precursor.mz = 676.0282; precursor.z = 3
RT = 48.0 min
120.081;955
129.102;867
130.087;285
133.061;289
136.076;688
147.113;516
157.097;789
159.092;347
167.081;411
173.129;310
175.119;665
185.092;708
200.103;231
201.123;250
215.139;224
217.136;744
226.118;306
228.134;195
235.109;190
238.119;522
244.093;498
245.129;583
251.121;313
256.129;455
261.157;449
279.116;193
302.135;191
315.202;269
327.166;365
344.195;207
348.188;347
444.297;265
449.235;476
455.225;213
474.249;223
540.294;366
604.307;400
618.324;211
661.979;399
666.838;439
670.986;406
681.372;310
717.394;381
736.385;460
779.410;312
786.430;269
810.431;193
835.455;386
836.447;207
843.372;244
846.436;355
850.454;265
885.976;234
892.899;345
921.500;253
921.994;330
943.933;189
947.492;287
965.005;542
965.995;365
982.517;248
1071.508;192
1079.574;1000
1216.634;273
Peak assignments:
immonium F 120.081
y1-H2O 129.102
y1-NH3 130.087
y1 147.113
a2 157.097
b2-H2O 167.081
int SI-CO 173.129
b2 185.092
int AQ 200.103
int SI 201.123
int IT 215.139
int PF-CO 217.136
a3 228.134
b3-H2O 238.119
int PF 245.129
b3 256.129
y2 261.157
b4 327.166
int PFV 344.195
y3 348.188
y4 449.235
b5 455.225
b9++ 474.249
y10++ 540.294
y7 736.385
y14++ 786.430
b8 810.431
y8 835.455
y15++ 850.454
y16++ 885.976
y17++ 921.500
y17++ iso1 921.994
b9 947.492
y18++ 965.005
y9 982.517
y10 1079.574
y11 1216.634
Putative peptide: PSAAQLLEHPFVSSITSNK
Conf.: 99%
Mass error: +4.8 ppm
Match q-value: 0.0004
Neutral mass: 2025.063 Da

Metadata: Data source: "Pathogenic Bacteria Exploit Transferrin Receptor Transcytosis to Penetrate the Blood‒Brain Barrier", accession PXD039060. Sample source (organism): Homo sapiens. Recorded for this sample: strain: HBMEC (human brain microvascular endothelial cells). The digest was prepared with trypsin. Instrument = Q Exactive HF; fragmentation = HCD.